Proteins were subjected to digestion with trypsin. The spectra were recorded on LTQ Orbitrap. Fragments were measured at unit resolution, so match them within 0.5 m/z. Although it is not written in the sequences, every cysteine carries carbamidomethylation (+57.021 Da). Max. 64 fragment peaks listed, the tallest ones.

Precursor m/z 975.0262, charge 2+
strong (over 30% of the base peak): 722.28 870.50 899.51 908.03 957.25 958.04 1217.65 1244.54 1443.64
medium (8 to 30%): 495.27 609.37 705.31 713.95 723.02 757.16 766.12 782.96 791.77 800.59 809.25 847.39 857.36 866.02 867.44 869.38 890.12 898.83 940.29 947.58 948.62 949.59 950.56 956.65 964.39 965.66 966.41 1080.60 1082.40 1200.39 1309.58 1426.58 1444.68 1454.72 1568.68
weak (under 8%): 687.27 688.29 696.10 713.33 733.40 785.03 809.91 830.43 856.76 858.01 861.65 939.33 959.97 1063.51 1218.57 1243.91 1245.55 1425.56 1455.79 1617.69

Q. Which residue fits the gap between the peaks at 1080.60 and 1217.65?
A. Between the peaks lies a gap of 137.05, matching histidine (H), for which the residue mass is 137.06.

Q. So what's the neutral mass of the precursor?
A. From (m/z − 1.00728) × 2 we get 1948.038 Da.

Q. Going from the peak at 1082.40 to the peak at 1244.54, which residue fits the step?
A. The two peaks differ by 162.14; this matches arginine (R) with a heavy SILAC label, residue mass 162.12.

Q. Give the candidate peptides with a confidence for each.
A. AFLSSPEHVNR[Label:13C(6)]PINGNGK[Label:13C(6)]
Confidence: 0.99
Also possible: none in contention

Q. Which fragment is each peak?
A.
* 495.27 = y(5)
* 609.37 = y(11)(2+)
* 687.27 = y(7)-H2O
* 688.29 = y(7)-NH3
* 705.31 = y(7)
* 713.33 = y(13)-H2O(2+)
* 722.28 = y(13)(2+)
* 766.12 = y(14)(2+)
* 785.03 = b(14)(2+)
* 809.25 = y(15)(2+)
* 866.02 = y(16)(2+)
* 867.44 = y(8)
* 869.38 = b(8)
* 870.50 = b(16)(2+)
* 939.33 = y(17)(2+)
* 964.39 = y(9)-NH3
* 1063.51 = y(10)-NH3
* 1080.60 = y(10)
* 1082.40 = b(10)
* 1217.65 = y(11)
* 1218.57 = y(11) M+1
* 1244.54 = b(11)
* 1245.55 = b(11) M+1
* 1425.56 = y(13)-H2O
* 1443.64 = y(13)
* 1444.68 = y(13) M+1
* 1454.72 = b(13)
* 1455.79 = b(13) M+1
* 1568.68 = b(14)
* 1617.69 = y(15)

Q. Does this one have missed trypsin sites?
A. None were missed.